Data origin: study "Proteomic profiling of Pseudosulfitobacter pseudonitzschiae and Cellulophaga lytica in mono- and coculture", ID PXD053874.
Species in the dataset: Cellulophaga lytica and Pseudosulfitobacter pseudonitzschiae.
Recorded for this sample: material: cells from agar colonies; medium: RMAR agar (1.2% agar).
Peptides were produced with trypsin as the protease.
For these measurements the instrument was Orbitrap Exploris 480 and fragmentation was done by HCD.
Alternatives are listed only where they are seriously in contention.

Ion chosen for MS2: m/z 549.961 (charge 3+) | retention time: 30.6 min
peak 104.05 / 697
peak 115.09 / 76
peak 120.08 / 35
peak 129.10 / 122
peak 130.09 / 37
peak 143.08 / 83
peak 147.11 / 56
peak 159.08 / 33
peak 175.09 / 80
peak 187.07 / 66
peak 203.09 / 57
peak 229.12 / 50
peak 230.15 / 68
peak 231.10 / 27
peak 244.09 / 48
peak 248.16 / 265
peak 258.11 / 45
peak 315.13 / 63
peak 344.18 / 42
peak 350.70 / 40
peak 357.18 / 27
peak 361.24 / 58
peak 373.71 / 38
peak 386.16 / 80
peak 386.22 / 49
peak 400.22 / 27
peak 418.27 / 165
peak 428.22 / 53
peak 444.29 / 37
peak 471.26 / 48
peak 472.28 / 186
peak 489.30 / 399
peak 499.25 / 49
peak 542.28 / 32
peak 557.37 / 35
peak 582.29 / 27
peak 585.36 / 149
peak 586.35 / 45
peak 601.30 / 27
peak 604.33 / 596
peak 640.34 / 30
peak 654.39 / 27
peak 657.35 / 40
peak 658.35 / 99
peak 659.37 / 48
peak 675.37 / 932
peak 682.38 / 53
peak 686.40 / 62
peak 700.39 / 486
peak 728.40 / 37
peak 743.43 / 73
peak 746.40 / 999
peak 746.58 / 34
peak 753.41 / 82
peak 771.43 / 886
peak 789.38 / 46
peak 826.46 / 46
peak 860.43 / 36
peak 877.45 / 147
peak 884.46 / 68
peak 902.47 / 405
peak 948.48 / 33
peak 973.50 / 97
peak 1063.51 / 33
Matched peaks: 746.40: y(8)+; 675.37: y(7)+; 771.43: b(7)+; 104.05: immonium M; 604.33: y(6)+; 700.39: b(6)+; 902.47: b(8)+; 489.30: y(5)+; 248.16: y(2)+; 472.28: b(4)+; 418.27: y(4)+; 585.36: b(5)+; 877.45: y(9)+; 129.10: y(1)-H2O+; 658.35: y(7)-NH3+; 973.50: b(9)+; 143.08: int. AA; 753.41: b(7)-H2O+; 175.09: int. AM-CO; 115.09: int. AA-CO; 743.43: a(7)+; 884.46: b(8)-H2O+; 230.15: b(2)+; 187.07: int. DA; 315.13: int. ADAG; 361.24: y(3)+; 203.09: int. AM; 147.11: y(1)+; 682.38: b(6)-H2O+; 229.12: int. ID; 386.22: b(7)++; 244.09: int. DAG; 258.11: int. AAD; 344.18: int. TEL; 657.35: y(7)-H2O+; 350.70: b(6)++; 373.71: y(8)++; 130.09: y(1)-NH3+; 728.40: y(8)-H2O+; 444.29: a(4)+; 860.43: y(9)-NH3+; 557.37: a(5)+; 159.08: int. DA-CO; 948.48: y(10)+; 1063.51: y(11)+; 357.18: int. DAGI; 231.10: int. TE
Peptide: KTELIDAMAADAGITK, probability 99%
Modified residues: none
Elemental formula: C70H122N18O25S
Intensity explained: 92%
Bonds covered: 13 of 15
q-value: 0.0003
Protein match: Histone family protein DNA-binding protein (Celly_3180, F0REI2)
Position in protein: 3-18
Taxon: Cellulophaga lytica
Neutral mass: 1646.861 Da
Residues the ladder does not order: K1-T2, E3-L4